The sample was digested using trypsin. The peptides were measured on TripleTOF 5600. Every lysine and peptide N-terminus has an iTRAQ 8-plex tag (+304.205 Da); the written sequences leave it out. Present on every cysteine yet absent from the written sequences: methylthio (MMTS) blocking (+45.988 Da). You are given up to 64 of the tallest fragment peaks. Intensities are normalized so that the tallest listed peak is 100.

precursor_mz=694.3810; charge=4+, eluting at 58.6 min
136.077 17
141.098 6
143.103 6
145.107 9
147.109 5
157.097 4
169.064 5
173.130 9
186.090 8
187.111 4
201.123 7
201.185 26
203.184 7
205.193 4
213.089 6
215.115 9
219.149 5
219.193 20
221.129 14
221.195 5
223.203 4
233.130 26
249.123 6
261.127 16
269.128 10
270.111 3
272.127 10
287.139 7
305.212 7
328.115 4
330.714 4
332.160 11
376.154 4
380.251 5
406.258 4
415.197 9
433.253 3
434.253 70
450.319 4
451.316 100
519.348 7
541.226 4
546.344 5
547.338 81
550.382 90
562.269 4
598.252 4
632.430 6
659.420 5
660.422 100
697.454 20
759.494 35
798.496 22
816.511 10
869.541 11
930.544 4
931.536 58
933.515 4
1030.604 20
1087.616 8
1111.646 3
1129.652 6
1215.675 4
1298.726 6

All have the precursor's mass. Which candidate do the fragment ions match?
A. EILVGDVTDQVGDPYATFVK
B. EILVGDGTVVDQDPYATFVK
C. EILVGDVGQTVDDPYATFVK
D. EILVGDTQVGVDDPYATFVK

The answer is C. b and y ions that find a matching peak: 13 for A, 12 for B, 15 for C and 12 for D.

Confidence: 0.99
Identified fragments:
451.316,y1
550.382,y2
697.454,y3
798.496,y4
869.541,y5
1129.652,y7
434.253,b1
547.338,b2
660.422,b3
759.494,b4
816.511,b5
931.536,b6
1030.604,b7
1087.616,b8
1215.675,b9
1111.646,y7-H2O
1298.726,b10-H2O
406.258,a1
519.348,a2
632.430,a3
157.097,internal-VG
201.123,internal-TV
221.129,internal-TF-CO
249.123,internal-TF
328.115,internal-DDP
332.160,internal-PYA
136.077,immonium Y
305.212,cleaved tag